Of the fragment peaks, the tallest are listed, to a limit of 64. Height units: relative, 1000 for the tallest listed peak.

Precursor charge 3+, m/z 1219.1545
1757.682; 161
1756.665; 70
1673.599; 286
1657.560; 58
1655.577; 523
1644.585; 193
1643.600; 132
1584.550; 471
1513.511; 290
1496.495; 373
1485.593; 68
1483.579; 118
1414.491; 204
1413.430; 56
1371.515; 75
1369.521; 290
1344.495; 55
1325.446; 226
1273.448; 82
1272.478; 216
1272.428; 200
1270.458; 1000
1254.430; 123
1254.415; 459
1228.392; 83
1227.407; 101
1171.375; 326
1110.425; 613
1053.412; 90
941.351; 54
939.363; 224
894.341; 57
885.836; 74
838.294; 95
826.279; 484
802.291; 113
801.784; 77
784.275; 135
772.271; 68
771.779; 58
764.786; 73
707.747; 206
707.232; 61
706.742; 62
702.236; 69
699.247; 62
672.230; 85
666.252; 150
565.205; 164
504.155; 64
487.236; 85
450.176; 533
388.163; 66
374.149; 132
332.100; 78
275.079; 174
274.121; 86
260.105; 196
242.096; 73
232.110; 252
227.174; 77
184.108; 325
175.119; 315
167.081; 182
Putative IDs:
#1 QMPMC[+57.0215]DNHDDGETAAIILC[+57.0215]NVC[+57.0215]GNLC[+57.0215]TDC[+57.0215]DR - confident, 99%
Chemical formula: C141H227N45O55S7
Theoretical neutral mass: 3654.4394 Da
Bonds covered: 16 of 30
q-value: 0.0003
Measured neutral mass: 3654.442 Da
Ion assignments:
1757.682; 161 <unassigned>
1756.665; 70 <y14>
1673.599; 286 <b15>
1657.560; 58 <unassigned>
1655.577; 523 <b15-H2O>
1644.585; 193 <unassigned>
1643.600; 132 <y13>
1584.550; 471 <b14-H2O>
1513.511; 290 <b13-H2O>
1496.495; 373 <unassigned>
1485.593; 68 <unassigned>
1483.579; 118 <y12>
1414.491; 204 <unassigned>
1413.430; 56 <b12-NH3>
1371.515; 75 <unassigned>
1369.521; 290 <y11>
1344.495; 55 <unassigned>
1325.446; 226 <unassigned>
1273.448; 82 <unassigned>
1272.478; 216 <unassigned>
1272.428; 200 <unassigned>
1270.458; 1000 <y10>
1254.430; 123 <unassigned>
1254.415; 459 <unassigned>
1228.392; 83 <unassigned>
1227.407; 101 <unassigned>
1171.375; 326 <unassigned>
1110.425; 613 <y9>
1053.412; 90 <y8>
941.351; 54 <unassigned>
939.363; 224 <y7>
894.341; 57 <unassigned>
885.836; 74 <unassigned>
838.294; 95 <unassigned>
826.279; 484 <y6>
802.291; 113 <b14++ iso1>
801.784; 77 <b14++>
784.275; 135 <unassigned>
772.271; 68 <unassigned>
771.779; 58 <unassigned>
764.786; 73 <unassigned>
707.747; 206 <unassigned>
707.232; 61 <b12-NH3++>
706.742; 62 <b12-H2O++>
702.236; 69 <unassigned>
699.247; 62 <unassigned>
672.230; 85 <unassigned>
666.252; 150 <y5>
565.205; 164 <y4>
504.155; 64 <internal PMC[+57.0215]D>
487.236; 85 <internal LC[+57.0215]NV>
450.176; 533 <y3>
388.163; 66 <internal LC[+57.0215]N>
374.149; 132 <internal C[+57.0215]NV>
332.100; 78 <internal C[+57.0215]GN>
275.079; 174 <internal C[+57.0215]N>
274.121; 86 <internal LC[+57.0215]>
260.105; 196 <b2>
242.096; 73 <b2-H2O>
232.110; 252 <a2>
227.174; 77 <internal II>
184.108; 325 <unassigned>
175.119; 315 <y1>
167.081; 182 <unassigned>

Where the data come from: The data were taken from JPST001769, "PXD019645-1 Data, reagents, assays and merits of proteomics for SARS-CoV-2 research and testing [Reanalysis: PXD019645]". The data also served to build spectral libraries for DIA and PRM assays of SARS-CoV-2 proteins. Peptides were produced with trypsin as the protease. Data acquired on Orbitrap Fusion Lumos.